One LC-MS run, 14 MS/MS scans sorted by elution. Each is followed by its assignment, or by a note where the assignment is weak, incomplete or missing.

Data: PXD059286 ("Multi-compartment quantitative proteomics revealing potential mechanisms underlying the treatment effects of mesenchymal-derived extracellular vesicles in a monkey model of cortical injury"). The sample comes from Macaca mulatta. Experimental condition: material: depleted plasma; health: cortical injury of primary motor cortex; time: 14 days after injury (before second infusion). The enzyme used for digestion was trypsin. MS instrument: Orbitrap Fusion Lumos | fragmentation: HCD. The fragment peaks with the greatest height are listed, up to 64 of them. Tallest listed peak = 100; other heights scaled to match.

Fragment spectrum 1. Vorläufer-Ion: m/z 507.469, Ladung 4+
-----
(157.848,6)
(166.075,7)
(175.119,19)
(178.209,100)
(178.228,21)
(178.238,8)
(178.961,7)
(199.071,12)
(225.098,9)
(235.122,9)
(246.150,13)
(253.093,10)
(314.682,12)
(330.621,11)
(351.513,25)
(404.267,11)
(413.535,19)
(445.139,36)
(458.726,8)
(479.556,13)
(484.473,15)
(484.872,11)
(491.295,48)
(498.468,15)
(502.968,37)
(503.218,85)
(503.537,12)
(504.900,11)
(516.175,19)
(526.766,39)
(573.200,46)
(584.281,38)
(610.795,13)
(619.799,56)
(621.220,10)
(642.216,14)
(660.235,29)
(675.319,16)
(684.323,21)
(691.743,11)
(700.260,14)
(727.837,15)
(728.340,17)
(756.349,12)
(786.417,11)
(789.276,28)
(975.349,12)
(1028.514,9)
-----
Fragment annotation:
- y1, 175.12
- y3, 404.27
- y4, 491.30
- y4++, 246.15
- y5++, 314.68
- y7, 786.42
- y9++, 526.77
- y9+++, 351.51
- y10++, 584.28
- y11++, 619.80
- y11+++, 413.54
- y12++, 684.32
- y13++, 727.84
- y14++, 756.35
- b4, 445.14
- b5, 516.18
- b6, 573.20
- b7, 660.24
- b8, 789.28
- b10, 975.35
- b12++, 621.22
- b14++, 700.26
- y11-H2O++, 610.80
- y12-H2O++, 675.32
- b7-H2O, 642.22
- precursor-H2O++++, 502.97
- precursor-NH3++++, 503.22
- int HS, 225.10
- int DH, 253.09
- y13++ isotope, 728.34
Match: M(+15.99)AD(-18.01)EAGSEADHEGTHSTKR, probability 65%; M(+15.99)ADE(-18.01)AGSEADHEGTHSTKR, probability 20%; none of these, probability 15%
Precursor neutral mass: 2025.847 Da

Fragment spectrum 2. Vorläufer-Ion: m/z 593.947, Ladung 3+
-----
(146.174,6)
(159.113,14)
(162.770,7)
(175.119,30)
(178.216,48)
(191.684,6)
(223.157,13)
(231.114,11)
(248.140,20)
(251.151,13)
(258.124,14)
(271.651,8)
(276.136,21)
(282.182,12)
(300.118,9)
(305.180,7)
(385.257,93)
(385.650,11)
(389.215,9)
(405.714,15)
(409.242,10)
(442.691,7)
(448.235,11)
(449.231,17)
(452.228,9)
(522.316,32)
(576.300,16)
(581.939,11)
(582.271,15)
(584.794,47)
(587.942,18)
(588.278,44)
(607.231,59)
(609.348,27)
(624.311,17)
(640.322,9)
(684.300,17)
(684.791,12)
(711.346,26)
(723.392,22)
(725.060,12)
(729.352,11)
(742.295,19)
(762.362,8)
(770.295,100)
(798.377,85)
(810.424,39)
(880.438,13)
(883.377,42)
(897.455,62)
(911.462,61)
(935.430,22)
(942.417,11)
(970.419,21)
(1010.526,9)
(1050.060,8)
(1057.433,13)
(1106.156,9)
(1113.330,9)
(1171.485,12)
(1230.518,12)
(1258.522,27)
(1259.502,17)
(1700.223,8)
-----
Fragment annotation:
- y1, 175.12
- y3, 385.26
- y4, 522.32
- y5, 609.35
- y5++, 305.18
- y6, 723.39
- y7, 810.42
- y7++, 405.71
- y8, 897.46
- y8++, 449.23
- b5, 607.23
- b6, 770.30
- b6++, 385.65
- b7, 883.38
- b8, 970.42
- b10, 1171.49
- b11, 1258.52
- y8-NH3, 880.44
- a6, 742.30
- a8, 942.42
- a11, 1230.52
- precursor-H2O+++, 587.94
Match: C(+39.99)RSGYYLSSNSHPLR, probability 70%; none of these, probability 30%
Precursor neutral mass: 1778.819 Da

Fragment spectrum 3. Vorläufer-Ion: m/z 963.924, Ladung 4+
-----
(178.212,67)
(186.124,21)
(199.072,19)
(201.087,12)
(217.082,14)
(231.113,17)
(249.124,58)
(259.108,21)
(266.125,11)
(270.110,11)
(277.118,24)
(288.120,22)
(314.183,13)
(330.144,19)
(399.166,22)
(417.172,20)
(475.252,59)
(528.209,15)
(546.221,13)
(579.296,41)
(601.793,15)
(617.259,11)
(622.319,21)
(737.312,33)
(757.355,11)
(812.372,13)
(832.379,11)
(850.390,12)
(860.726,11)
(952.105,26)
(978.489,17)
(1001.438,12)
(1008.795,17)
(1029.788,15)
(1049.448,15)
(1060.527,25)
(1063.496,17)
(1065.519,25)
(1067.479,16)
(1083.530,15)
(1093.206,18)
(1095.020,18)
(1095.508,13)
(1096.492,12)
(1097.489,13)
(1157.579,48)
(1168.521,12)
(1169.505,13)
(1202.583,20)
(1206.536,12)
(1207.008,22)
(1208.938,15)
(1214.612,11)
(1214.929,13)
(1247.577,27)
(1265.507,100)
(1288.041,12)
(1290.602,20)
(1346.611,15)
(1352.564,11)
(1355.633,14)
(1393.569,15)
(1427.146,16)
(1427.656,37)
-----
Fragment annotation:
- y5, 475.25
- y6, 622.32
- y10, 978.49
- y11, 1065.52
- y12, 1202.58
- y12++, 601.79
- y15++, 757.36
- y25++, 1290.60
- y25+++, 860.73
- y28++, 1427.15
- y30+++, 1029.79
- y32+++, 1096.49
- y34+++, 1168.52
- b2, 277.12
- b26++, 1393.57
- y2-H2O, 186.12
- y26-NH3++, 1346.61
- b2-H2O, 259.11
- b3-H2O, 330.14
- b4-H2O, 417.17
- b5-H2O, 546.22
- b6-H2O, 617.26
- a2, 249.12
- int ASE-H2O, 270.11
- int ASE, 288.12
- y28++ isotope, 1427.66
Match: EFASEAESM(+15.99)GSESGTFTNTKETSSHHSGVAEFPSSGK at M+2, probability 90%
PTMs: oxidation on M9
Bonds covered: 12 of 36
Precursor neutral mass: 3851.667 Da (M+2 peak)
Residues whose order the peaks leave open: E1-F2, S4-E5, A6-E7, S8-M9, G10-E12, S13-T22, S23-H25, G28-E31, P33-K37

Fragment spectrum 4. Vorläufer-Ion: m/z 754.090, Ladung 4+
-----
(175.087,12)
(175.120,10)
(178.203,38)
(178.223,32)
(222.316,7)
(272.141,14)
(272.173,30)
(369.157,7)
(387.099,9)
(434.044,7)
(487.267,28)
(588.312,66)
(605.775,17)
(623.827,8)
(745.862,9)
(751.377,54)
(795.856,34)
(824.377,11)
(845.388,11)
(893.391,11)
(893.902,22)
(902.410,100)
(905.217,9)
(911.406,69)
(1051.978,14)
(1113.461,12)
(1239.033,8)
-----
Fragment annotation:
- y1, 175.12
- y2, 272.17
- y4, 487.27
- y5, 588.31
- y6, 751.38
- y7, 911.41
- y9++, 605.78
- b14++, 795.86
- b15++, 845.39
- b17++, 902.41
- b19++, 1051.98
- y7-H2O, 893.39
- b17-NH3++, 893.90
Match: AGLEKNYC(+57.02)RNPDGDVGGPW(+15.99)C(+57.02)YTTNPR, probability 35%; AGLEKNYC(+57.02)RNPDGDVGGP(+15.99)WC(+57.02)YTTNPR, probability 5%; none of these, probability 60%
Precursor neutral mass: 3012.331 Da

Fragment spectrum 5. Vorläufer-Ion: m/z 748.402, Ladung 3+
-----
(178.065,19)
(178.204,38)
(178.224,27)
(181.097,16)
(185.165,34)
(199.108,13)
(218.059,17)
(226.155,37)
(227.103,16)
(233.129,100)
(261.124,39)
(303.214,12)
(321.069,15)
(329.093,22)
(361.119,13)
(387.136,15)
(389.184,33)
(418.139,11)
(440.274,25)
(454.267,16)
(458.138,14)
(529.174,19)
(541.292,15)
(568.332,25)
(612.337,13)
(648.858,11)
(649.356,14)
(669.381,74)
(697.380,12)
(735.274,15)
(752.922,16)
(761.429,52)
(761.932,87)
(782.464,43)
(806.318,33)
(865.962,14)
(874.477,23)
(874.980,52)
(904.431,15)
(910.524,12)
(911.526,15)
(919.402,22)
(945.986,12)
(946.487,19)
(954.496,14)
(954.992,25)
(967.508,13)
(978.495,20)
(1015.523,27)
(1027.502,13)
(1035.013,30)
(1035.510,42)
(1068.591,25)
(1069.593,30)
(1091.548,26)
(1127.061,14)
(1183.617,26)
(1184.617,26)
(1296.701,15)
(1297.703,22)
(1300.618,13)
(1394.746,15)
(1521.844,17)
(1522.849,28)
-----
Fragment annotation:
- y9, 978.50
- y13++, 697.38
- y16++, 865.96
- y19++, 1015.52
- b18-H2O++, 954.50
- b18-NH3++, 954.99
- a2, 185.17
Match: LVNGQSHISLSKAEFQDALGK at M+1, probability 40%; none of these, probability 60%
Precursor neutral mass: 2242.184 Da (M+1 peak)

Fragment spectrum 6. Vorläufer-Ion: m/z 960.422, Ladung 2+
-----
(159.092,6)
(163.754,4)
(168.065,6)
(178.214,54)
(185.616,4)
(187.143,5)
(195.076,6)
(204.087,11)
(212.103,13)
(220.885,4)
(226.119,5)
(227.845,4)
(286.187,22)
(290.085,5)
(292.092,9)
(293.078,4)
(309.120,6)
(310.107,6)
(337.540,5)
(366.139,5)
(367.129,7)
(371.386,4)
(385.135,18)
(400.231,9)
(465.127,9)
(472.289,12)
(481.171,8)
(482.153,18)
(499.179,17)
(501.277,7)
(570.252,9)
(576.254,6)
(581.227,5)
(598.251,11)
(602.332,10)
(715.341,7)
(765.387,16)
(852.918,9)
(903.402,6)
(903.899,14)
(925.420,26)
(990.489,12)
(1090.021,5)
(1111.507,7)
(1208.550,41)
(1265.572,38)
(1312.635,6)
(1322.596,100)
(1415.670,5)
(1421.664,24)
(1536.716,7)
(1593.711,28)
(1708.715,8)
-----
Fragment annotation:
- y2, 286.19
- y3, 400.23
- y4, 501.28
- y5, 602.33
- y6, 765.39
- y7, 925.42
- y8, 1111.51
- y9, 1208.55
- y10, 1265.57
- y11, 1322.60
- y12, 1421.66
- y14, 1593.71
- y16++, 903.40
- b2, 212.10
- b5, 499.18
- b6, 598.25
- b2-NH3, 195.08
- b3-H2O, 309.12
- b3-NH3, 310.11
- b4-H2O, 366.14
- b4-NH3, 367.13
- b5-H2O, 481.17
- b5-NH3, 482.15
- a6, 570.25
- int PDGD, 385.14
- imm(W), 159.09
Match: NPDGDVGGPWC(+57.02)YTTNPR(+14.02), probability 90%
PTMs: carbamidomethylation on C11 and methylation on R17
Bonds covered: 14 of 16
Source protein: Plasminogen (PLG, P12545)
Residues: 533-549
Precursor neutral mass: 1918.829 Da
Residues whose order the peaks leave open: G4-D5, P16-R17

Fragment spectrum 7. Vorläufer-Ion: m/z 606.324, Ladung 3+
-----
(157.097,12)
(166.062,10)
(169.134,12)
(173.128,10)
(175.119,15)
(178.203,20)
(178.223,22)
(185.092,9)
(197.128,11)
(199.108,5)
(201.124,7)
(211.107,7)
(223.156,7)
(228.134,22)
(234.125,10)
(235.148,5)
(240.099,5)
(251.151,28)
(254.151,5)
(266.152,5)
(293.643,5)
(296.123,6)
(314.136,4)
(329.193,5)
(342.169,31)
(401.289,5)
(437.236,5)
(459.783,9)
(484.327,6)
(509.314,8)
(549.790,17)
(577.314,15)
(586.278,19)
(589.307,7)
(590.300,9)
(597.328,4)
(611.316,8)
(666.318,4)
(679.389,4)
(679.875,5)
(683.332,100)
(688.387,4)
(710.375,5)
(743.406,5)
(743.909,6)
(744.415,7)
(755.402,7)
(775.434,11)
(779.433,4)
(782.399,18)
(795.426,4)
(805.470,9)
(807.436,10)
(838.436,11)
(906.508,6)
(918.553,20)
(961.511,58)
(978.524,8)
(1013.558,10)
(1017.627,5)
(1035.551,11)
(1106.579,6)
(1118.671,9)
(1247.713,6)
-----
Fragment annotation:
- y1, 175.12
- y3, 401.29
- y7, 805.47
- y8, 918.55
- y8++, 459.78
- y9, 1017.63
- y9++, 509.31
- y10, 1118.67
- y11, 1247.71
- y12++, 688.39
- y15+++, 577.31
- b2, 185.09
- b3, 314.14
- y12-H2O++, 679.39
- y12-NH3++, 679.88
- y13-H2O++, 743.41
- y13-NH3++, 743.91
- b3-H2O, 296.12
- a2, 157.10
- y13-NH3++ isotope, 744.42
Match: SPEQQETVLD(-18.01)GHLIIR, probability 85%; none of these, probability 15%
PTMs: dehydration on D10
Bonds covered: 11 of 15
Precursor neutral mass: 1815.950 Da
Residues whose order the peaks leave open: D10-L13

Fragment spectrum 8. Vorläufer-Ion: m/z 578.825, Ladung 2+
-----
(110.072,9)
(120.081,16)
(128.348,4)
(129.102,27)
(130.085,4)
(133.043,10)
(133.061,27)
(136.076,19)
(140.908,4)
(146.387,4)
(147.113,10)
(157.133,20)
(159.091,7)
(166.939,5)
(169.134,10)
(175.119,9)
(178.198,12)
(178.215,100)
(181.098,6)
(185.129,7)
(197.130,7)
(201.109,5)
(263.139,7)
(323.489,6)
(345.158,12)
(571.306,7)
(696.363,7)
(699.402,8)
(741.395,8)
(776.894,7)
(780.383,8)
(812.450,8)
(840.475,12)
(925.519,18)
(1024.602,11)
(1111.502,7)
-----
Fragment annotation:
- y1, 133.06
- y5, 571.31
- y6, 699.40
- b2, 185.13
- b3, 345.16
- b8, 925.52
- b9, 1024.60
- a2, 157.13
- imm(C(cam)), 133.04
Match: ALC(+57.02)LKPELVN, probability 50%; ALC(+57.02)LKPEIVN, probability 50%
Precursor neutral mass: 1155.635 Da

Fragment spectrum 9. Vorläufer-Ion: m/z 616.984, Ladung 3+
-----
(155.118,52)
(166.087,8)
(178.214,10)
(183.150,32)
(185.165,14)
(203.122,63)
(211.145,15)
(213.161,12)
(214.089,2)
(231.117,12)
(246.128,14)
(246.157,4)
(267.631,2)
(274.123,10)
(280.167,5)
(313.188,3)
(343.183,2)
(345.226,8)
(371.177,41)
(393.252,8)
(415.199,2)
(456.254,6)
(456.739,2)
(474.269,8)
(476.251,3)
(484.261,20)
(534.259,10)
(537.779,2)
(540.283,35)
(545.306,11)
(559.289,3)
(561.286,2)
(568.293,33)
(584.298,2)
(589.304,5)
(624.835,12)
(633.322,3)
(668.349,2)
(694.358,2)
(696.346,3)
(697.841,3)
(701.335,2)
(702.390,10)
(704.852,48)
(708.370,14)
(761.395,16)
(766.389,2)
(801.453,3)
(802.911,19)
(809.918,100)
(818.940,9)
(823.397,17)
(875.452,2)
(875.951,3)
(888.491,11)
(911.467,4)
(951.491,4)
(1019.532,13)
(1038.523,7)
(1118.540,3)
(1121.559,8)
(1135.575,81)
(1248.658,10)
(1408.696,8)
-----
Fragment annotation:
- y2, 246.16
- y3, 345.23
- y4, 474.27
- y5, 545.31
- y6, 708.37
- y7, 823.40
- y8, 951.49
- y8++, 476.25
- y9, 1038.52
- y10, 1135.58
- y10++, 568.29
- y11, 1248.66
- y11++, 624.84
- y12, 1408.70
- y12++, 704.85
- y13++, 761.40
- y14++, 809.92
- y14+++, 540.28
- b2, 231.12
- y4-H2O, 456.25
- y10-NH3, 1118.54
- y10-H2O++, 559.29
- a2, 203.12
- int PI-CO, 183.15
- int PI, 211.15
- int IC(+57.02)-CO, 246.13
- int IC(+57.02), 274.12
- int PSK, 313.19
- int PIC(+57.02), 371.18
- int PIC(+57.02)L, 484.26
- int PIC(+57.02)LPS, 668.35
Match: VMPIC(+57.02)LPSKDYAEVGR(+14.02), probability 85%; none of these, probability 15%
PTMs: carbamidomethylation on C5 and methylation on R16
Bonds covered: 13 of 15
Precursor neutral mass: 1847.930 Da
Residues whose order the peaks leave open: V1-M2, G15-R16

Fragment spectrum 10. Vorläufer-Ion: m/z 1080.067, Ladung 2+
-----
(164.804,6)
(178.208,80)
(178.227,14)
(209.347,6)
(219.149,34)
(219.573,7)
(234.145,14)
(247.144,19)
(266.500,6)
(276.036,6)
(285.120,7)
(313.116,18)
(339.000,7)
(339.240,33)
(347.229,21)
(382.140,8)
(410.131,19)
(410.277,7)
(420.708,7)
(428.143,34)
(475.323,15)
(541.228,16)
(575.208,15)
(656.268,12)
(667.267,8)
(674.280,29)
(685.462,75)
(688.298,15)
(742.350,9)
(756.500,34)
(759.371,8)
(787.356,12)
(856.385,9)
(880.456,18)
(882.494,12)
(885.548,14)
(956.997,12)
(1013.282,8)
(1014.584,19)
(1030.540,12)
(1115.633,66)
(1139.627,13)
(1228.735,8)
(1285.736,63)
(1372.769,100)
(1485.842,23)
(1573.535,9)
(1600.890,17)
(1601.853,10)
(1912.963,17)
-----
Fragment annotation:
- y2, 234.15
- y3, 347.23
- y4, 475.32
- y6, 685.46
- y7, 756.50
- y8, 885.55
- y9, 1014.58
- y10, 1115.63
- y12, 1285.74
- y13, 1372.77
- y14, 1485.84
- y15, 1600.89
- y19++, 957.00
- y20++, 1030.54
- b2, 247.14
- b7, 674.28
- b8, 787.36
- b7-H2O, 656.27
- b9-H2O, 856.39
- a2, 219.15
- a8, 759.37
- int SN(-17.03)GA, 313.12
- int PLK, 339.24
- int APLK, 410.28
Match: VFSN(-17.03)GADLSGITEEAPLKLSK, probability 70%; none of these, probability 30%
Precursor neutral mass: 2158.119 Da

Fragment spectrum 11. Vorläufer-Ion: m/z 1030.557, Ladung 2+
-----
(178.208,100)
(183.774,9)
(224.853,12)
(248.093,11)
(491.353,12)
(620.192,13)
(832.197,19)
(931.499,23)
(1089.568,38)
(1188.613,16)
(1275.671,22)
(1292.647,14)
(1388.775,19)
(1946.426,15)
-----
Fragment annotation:
- y9, 931.50
- y11, 1089.57
- y13, 1275.67
- y14, 1388.78
Match: TISELQLSVSAGSPYPAIAR, probability 60%; none of these, probability 40%
Precursor neutral mass: 2059.099 Da

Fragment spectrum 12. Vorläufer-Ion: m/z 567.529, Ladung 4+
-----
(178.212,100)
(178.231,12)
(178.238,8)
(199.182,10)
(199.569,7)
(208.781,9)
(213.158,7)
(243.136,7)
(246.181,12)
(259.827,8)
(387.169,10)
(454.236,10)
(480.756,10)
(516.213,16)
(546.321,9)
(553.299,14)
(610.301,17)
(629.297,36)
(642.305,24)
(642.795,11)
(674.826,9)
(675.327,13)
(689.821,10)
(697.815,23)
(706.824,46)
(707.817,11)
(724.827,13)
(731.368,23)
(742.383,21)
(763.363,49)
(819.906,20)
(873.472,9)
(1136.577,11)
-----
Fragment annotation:
- y2, 246.18
- y5, 546.32
- y10++, 642.31
- y11++, 706.82
- y12++, 763.36
- y13++, 819.91
- b4, 387.17
- b5, 516.21
- b6, 629.30
- b7, 742.38
- y10-CH4SO++, 610.30
- y11-CH4SO++, 674.83
- y11-H2O++, 697.82
- y12-CH4SO++, 731.37
- int EL, 243.14
- y11-CH4SO++ isotope, 675.33
Match: MGPTELLIEM(+15.99)EDW(+31.99)KGDKVK, probability 85%; none of these, probability 15%
PTMs: oxidation on M10 and dioxidation on W13
Bonds covered: 8 of 18
Precursor neutral mass: 2266.087 Da
Residues whose order the peaks leave open: M1-T4, M10-K14, G15-K17, V18-K19

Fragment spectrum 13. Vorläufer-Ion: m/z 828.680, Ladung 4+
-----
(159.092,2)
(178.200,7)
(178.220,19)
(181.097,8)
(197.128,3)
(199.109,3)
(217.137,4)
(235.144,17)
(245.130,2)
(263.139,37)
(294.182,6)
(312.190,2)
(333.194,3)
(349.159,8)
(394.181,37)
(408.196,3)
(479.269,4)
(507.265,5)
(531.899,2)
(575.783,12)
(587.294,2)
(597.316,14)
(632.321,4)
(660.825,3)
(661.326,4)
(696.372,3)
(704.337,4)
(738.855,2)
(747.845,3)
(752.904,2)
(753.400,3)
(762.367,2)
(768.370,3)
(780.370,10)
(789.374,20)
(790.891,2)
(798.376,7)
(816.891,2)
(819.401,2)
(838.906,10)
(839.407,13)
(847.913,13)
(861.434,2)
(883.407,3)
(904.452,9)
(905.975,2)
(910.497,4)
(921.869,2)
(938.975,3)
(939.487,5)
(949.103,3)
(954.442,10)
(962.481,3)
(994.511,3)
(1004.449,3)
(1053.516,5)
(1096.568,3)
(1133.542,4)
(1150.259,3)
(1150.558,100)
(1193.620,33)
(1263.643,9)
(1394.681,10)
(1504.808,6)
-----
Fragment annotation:
- y2, 333.19
- y5, 696.37
- y7, 910.50
- y9, 1096.57
- y10, 1193.62
- y10++, 597.32
- y13, 1504.81
- y13++, 752.90
- b9, 962.48
- b12++, 660.83
- b13++, 704.34
- b14++, 747.85
- b15++, 798.38
- b16++, 847.91
- b17++, 904.45
- b11-H2O++, 587.29
- b14-H2O++, 738.86
- b15-H2O++, 789.37
- b16-H2O++, 838.91
- b16-NH3++, 839.41
- b19-H2O++, 994.51
- int IPT-H2O, 294.18
- int IPT, 312.19
- imm(W), 159.09
- b12++ isotope, 661.33
- y13++ isotope, 753.40
Match: PYSIHAHGVQTESSTVIPTLPGETLTYVWK, probability 90%
PTMs: none
Bonds covered: 12 of 29
Precursor neutral mass: 3310.691 Da
Residues whose order the peaks leave open: P1-V9, Q10-E12, P18-L20, G22-E23, T24-L25, T26-V28, W29-K30

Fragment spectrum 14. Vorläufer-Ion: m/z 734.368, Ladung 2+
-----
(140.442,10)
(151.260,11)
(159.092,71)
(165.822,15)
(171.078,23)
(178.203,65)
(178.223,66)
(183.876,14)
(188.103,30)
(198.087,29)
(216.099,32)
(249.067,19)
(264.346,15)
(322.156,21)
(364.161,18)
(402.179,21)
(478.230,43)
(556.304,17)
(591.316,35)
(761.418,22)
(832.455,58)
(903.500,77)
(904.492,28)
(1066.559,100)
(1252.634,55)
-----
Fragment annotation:
- y4, 478.23
- y5, 591.32
- y7, 761.42
- y8, 832.46
- y9, 903.50
- y10, 1066.56
- y11, 1252.63
- b2, 216.10
- b3, 402.18
- b2-H2O, 198.09
- a2, 188.10
- imm(W), 159.09
Match: NTWYAAGILSFD(-18.01)K, probability 50%; NTWYAAGILS(-18.01)FDK, probability 40%
Precursor neutral mass: 1466.721 Da